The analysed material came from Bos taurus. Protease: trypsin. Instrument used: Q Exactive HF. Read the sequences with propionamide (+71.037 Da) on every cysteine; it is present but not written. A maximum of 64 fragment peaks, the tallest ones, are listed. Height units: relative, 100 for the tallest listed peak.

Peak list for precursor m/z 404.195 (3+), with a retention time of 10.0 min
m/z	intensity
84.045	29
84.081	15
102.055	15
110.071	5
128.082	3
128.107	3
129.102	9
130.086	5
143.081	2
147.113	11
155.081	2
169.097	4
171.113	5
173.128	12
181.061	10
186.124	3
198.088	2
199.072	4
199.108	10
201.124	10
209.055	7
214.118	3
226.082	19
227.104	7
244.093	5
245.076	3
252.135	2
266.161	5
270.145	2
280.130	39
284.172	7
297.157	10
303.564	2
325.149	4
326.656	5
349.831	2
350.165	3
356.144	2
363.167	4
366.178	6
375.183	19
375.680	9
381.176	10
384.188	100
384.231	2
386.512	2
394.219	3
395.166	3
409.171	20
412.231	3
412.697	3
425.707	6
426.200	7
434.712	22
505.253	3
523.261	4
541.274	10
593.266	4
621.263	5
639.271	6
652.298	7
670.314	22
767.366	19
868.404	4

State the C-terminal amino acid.
The residue is lysine (K).

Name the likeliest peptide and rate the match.
ENVTPEEQHK
Certainty: 99%

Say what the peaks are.
384.188	y6^2
84.045	imm E-18
434.712	y7^2
767.366	y6
226.082	b2-18
375.183	y6-18^2
84.081	imm K-17
102.055	a1
173.128	internal-VT-28
147.113	y1
201.124	internal-VT
541.274	y4
199.108	internal-TP
129.102	y1-18
284.172	y2
652.298	b6-18
426.200	b4-18
227.104	internal-PE
425.707	y7-18^2
110.071	imm H
130.086	y1-17
266.161	y2-18
244.093	b2
326.656	y5-18^2
621.263	internal-PEEQH
171.113	internal-TP-28
523.261	y4-18
325.149	b3-18
412.231	y3
394.219	y3-18
214.118	internal-NV
186.124	internal-NV-28
395.166	internal-EQH
356.144	internal-PEE

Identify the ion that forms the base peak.
The ion y6^2 gives the peak at m/z 384.188; it corresponds to the last 6 residues (PEEQHK), charge 2+.

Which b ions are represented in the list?
b2.

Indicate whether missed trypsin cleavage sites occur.
No missed sites.

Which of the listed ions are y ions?
y1, y2, y3, y4, y6 and y7.